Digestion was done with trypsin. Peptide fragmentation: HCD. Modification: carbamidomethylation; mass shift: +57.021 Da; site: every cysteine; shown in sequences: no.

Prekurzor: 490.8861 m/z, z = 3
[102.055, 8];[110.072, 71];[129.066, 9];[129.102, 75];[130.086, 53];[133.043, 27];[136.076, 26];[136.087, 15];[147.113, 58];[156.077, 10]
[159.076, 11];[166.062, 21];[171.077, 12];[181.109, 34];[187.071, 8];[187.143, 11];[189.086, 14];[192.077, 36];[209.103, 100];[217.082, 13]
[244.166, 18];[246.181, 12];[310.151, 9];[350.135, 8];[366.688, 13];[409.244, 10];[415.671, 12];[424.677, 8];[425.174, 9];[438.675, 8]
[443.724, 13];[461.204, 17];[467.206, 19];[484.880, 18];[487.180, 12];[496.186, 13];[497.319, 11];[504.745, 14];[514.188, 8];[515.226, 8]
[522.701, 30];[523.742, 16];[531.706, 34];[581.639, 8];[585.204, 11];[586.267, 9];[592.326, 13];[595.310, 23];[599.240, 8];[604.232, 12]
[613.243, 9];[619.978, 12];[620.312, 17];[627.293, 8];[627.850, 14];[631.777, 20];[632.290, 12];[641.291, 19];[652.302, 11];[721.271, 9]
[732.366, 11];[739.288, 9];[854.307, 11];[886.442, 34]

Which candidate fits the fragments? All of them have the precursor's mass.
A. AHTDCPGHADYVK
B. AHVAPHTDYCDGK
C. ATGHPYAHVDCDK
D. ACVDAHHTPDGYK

A, AHTDCPGHADYVK.

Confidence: almost certain
Assigned peaks: 147.113 = y1 | 246.181 = y2 | 409.244 = y3 | 595.310 = y5 | 732.366 = y6 | 366.688 = y6 2+ | 886.442 = y8 | 443.724 = y8 2+ | 523.742 = y9 2+ | 631.777 = y11 2+ | 467.206 = y12 3+ | 209.103 = b2 | 310.151 = b3 | 425.174 = b4 | 585.204 = b5 | 739.288 = b7 | 438.675 = b8 2+ | 531.706 = b10 2+ | 613.243 = b11 2+ | 129.102 = y1-H2O | 130.086 = y1-NH3 | 515.226 = y9-NH3 2+ | 721.271 = b7-H2O | 522.701 = b10-H2O 2+ | 604.232 = b11-H2O 2+ | 181.109 = a2 | 484.880 = precursor-H2O 3+ | 159.076 = int AD-CO | 187.071 = int AD | 189.086 = int TD-CO | 217.082 = int TD | 350.135 = int ADY | 110.072 = immonium H | 133.043 = immonium C(cam) | 136.076 = immonium Y